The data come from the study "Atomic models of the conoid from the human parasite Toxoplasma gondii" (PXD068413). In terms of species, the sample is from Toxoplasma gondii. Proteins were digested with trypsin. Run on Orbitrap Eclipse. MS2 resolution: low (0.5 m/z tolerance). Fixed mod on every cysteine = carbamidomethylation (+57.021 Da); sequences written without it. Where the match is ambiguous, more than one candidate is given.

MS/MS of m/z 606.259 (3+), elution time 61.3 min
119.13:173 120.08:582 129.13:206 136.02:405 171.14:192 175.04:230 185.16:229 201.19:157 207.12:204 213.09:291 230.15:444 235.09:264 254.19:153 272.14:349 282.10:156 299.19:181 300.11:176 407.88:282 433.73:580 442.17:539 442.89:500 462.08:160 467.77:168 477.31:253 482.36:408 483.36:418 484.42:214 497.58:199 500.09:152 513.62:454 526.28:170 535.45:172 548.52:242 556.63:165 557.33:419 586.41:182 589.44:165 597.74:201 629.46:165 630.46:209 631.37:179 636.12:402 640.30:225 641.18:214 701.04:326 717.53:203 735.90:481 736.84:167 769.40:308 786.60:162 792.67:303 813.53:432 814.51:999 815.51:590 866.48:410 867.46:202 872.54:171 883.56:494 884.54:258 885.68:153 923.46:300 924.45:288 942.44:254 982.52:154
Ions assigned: 175.04 [y1] | 477.31 [y4] | 640.30 [y5] | 769.40 [y6] | 866.48 [y7] | 433.73 [y7^2] | 923.46 [y8] | 586.41 [y10^2] | 735.90 [y13^2] | 462.08 [b4] | 589.44 [b11^2] | 786.60 [b14^2] | 299.19 [y3-H2O] | 120.08 [imm. F] | 136.02 [imm. Y] | 867.46 [y7 13C]
Rank 1: ADCDLATFGPEYCAAR (high)
Elemental formula: C76H113N21O27S2; Calculated monoisotopic mass: 1815.7556 Da; Explained intensity: 26%; Bond coverage: 10 of 15; Protein match: EF-hand domain-containing protein (TGME49_230350, A0A125YWX8); Location: 584-599; Taxon: Toxoplasma gondii; Order not shown by the fragments: A1-C3, L5-A6, T7-F8, C13-A14